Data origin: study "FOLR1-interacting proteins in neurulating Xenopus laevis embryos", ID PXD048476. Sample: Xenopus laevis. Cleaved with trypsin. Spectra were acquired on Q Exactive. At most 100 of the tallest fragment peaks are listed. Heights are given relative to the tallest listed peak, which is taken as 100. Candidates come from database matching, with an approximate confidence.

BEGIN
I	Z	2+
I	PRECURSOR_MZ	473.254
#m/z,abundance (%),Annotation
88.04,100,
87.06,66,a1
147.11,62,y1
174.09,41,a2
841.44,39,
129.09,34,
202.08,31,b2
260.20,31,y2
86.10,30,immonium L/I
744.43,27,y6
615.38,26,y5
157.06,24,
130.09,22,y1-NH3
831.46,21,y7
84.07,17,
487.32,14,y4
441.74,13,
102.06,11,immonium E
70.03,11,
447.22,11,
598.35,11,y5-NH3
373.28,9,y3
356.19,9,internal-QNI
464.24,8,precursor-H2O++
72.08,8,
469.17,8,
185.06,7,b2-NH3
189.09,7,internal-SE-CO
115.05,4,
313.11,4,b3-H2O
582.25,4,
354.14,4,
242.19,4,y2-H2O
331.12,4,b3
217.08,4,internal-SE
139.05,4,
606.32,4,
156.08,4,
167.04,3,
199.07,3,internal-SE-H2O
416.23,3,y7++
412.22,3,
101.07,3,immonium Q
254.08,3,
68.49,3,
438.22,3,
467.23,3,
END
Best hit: NSEQNILK
P(correct): 99%
PTMs: none | Elemental formula: C39H68N12O15 | Theoretical neutral mass: 944.4927 Da | Share of listed intensity explained: 60% | Bond coverage: 7 of 7 | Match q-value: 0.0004 | Species: Xenopus laevis | Precursor neutral mass: 944.493 Da